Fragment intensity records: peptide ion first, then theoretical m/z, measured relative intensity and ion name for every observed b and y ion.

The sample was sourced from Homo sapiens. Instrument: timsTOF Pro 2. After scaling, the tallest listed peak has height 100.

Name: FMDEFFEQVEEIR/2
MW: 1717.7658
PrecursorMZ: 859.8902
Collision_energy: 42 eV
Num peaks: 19
288.203 42 y2
394.143 57 b3
417.246 38 y3
523.186 47 b4
546.288 55 y4
645.357 71 y5
670.254 43 b5
773.415 46 y6
817.323 33 b6
902.458 100 y7
946.365 58 b7
1049.526 79 y8
1074.424 14 b8
1173.492 57 b9
1196.595 55 y9
1302.535 38 b10
1325.637 44 y10
1440.664 14 y11
1571.705 38 y12

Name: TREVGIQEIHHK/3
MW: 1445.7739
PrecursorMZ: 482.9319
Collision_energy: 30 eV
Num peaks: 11
387.199 57 b3
421.231 37 y3
481.264 50 y8^2
486.267 36 b4
534.315 44 y4
543.289 100 b5
656.373 56 b6
663.357 59 y5
784.431 68 b7
791.416 60 y6
913.474 59 b8

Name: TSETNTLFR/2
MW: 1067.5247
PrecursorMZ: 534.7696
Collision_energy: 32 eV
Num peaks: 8
322.187 81 y2
435.271 97 y3
533.220 69 b5
536.319 70 y4
650.362 92 y5
751.410 100 y6
880.452 46 y7
967.484 69 y8

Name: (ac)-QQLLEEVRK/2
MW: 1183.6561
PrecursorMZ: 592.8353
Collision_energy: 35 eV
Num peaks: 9
299.135 51 b2
303.214 40 y2
412.219 31 b3
525.303 76 b4
531.325 65 y4
654.346 12 b5
660.367 92 y5
773.452 100 y6
886.536 25 y7

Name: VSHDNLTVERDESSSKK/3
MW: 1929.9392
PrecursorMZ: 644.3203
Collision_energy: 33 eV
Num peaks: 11
324.167 85 b3
633.320 82 y11^2
666.321 67 b6
689.862 60 y12^2
746.884 84 y13^2
785.361 98 b14^2
804.397 71 y14^2
866.437 10 b8
872.927 100 y15^2
916.443 60 y16^2
1164.585 44 y10

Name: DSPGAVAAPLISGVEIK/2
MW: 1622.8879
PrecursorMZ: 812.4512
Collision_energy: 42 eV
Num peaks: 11
527.246 55 b6
598.283 48 b7
632.361 36 y6
669.320 99 b8
745.445 44 y7
955.582 100 y9
1026.619 52 y10
1097.656 60 y11
1136.595 56 b13
1196.725 79 y12
1324.783 62 y14

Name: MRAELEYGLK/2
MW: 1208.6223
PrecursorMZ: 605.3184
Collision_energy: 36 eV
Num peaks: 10
260.197 94 y2
317.218 67 y3
480.282 67 y4
488.229 42 b4
609.324 61 y5
730.355 54 b6
893.419 100 b7
922.488 68 y8
950.440 86 b8
1063.524 47 b9

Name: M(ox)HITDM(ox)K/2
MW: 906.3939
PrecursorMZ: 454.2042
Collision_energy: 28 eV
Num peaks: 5
294.148 100 y2
398.186 97 b3
510.223 65 y4
614.260 83 b5
623.307 100 y5

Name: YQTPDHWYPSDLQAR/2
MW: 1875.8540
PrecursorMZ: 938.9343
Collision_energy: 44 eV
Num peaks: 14
393.177 85 b3
487.299 100 y4
602.326 39 y5
689.358 88 y6
742.315 19 b6
786.410 78 y7
928.395 82 b7
949.474 68 y8
1091.458 48 b8
1135.553 87 y9
1272.612 22 y10
1275.543 48 b10
1390.570 42 b11
1484.692 97 y12